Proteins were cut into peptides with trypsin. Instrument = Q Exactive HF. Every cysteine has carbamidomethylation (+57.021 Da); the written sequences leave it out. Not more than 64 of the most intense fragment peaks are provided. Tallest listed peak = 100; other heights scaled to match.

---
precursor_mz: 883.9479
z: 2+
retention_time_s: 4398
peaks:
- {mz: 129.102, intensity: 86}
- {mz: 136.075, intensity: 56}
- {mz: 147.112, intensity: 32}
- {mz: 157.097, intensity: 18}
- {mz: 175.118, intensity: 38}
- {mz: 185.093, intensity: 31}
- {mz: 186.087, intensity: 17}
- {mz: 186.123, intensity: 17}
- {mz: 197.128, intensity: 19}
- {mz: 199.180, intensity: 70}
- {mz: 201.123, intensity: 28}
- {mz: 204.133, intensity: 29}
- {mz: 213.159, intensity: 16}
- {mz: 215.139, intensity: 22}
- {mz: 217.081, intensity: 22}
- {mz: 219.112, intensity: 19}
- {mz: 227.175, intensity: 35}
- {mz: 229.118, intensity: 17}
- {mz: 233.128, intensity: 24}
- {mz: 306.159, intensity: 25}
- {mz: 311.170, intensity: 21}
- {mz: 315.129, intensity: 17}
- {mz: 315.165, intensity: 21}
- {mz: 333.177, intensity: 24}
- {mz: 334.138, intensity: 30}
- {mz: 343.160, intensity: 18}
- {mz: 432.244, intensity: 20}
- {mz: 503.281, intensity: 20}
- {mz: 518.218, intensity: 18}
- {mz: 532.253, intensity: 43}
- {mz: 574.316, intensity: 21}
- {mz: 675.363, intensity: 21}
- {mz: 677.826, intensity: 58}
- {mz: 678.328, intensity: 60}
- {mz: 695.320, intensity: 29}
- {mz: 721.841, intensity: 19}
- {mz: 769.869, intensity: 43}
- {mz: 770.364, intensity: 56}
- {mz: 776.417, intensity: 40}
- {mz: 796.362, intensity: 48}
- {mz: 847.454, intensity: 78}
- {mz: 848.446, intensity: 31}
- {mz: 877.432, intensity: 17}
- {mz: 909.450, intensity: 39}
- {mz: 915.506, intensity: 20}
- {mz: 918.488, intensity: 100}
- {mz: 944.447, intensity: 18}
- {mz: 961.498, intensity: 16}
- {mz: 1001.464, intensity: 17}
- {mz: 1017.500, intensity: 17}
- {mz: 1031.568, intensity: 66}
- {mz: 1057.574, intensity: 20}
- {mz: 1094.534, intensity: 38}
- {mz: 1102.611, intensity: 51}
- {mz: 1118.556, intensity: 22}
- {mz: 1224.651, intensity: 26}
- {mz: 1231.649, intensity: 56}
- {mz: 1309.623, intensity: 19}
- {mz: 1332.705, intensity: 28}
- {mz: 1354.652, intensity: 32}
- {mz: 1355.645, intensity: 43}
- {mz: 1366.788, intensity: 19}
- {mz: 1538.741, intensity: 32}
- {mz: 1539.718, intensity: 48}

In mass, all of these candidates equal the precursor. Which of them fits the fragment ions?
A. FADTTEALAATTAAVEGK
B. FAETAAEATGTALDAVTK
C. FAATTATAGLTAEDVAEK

(A)

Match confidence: secure, 99%
Peak annotations:
- y1-18, 129.102
- y1, 147.112
- y2-18, 186.123
- y2, 204.133
- b2, 219.112
- y3-18, 315.165
- y3, 333.177
- b3, 334.138
- y4, 432.244
- y5, 503.281
- b5-18, 518.218
- y6, 574.316
- y7, 675.363
- y8, 776.417
- y9, 847.454
- y10, 918.488
- y11, 1031.568
- y12, 1102.611
- y13, 1231.649
- y14, 1332.705